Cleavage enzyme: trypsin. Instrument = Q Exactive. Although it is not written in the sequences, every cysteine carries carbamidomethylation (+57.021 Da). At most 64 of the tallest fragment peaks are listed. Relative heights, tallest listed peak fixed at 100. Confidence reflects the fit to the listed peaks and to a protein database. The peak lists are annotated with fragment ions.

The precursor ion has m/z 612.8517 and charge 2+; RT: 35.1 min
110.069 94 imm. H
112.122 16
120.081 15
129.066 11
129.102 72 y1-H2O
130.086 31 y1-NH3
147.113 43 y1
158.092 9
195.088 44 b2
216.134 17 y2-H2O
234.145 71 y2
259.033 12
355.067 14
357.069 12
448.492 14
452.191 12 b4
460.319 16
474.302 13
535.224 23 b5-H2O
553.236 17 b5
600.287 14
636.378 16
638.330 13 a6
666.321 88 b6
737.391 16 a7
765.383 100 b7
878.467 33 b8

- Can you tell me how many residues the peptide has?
  It has 11 residues.

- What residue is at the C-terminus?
  K, lysine.

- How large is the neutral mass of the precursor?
  Result 1223.689 Da; calc: (m/z − 1.00728) × 2.

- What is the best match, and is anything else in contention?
  HGQETLVLISK - 99%

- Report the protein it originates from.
  Threonine synthase (TPE_0760, S6A352, Treponema pedis), residues 374 to 384.

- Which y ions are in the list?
  y1 and y2.